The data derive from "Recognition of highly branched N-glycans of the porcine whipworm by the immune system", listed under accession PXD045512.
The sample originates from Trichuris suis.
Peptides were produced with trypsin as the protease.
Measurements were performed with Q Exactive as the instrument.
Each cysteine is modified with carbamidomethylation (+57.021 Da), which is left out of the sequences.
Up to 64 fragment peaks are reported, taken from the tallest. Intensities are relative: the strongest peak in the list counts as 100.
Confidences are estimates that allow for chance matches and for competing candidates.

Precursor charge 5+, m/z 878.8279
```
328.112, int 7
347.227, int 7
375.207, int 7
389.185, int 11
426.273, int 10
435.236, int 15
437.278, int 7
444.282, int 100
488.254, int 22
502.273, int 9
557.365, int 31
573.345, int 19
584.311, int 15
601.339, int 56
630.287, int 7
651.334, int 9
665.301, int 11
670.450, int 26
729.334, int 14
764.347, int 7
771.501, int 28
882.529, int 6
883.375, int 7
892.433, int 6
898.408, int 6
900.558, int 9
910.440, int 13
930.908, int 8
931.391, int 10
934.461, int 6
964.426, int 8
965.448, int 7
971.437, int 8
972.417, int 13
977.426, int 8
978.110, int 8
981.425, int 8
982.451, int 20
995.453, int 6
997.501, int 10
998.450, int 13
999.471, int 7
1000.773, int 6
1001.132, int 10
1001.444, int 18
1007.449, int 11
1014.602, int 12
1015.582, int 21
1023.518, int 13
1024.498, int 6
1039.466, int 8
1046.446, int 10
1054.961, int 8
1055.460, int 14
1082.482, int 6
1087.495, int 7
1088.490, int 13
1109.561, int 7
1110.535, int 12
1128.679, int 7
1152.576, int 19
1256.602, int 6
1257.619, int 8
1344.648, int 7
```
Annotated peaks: y3 347.227 | y4-H2O 426.273 | b4 435.236 | y4 444.282 | y5 557.365 | b12++ 665.301 | y6 670.450 | b13++ 729.334 | b14-NH3++ 764.347 | y7 771.501 | y8-H2O 882.529 | b8 898.408 | b17++ 930.908 | b18-H2O++ 972.417 | b18++ 981.425 | b9 997.501 | y9 1015.582 | b19-NH3++ 1046.446 | b19++ 1054.961 | b19++ M+1 1055.460 | b30+++ 1087.495
Potential peptides:
* TPVHPNDHVNM(+15.99)AQSSNDTFPTAMHISTAIEIDQ(+0.98)TLLPSLK via the M+2 peak 70%
* TPVHPNDHVNM(+15.99)AQSSNDTFPTAMHISTAIEIDQTLLPSLK via the M+3 peak 15%
* TPVHPNDHVNM(+15.99)AQSSN(+0.98)DTFPTAMHISTAIEIDQTLLPSLK via the M+2 peak 5%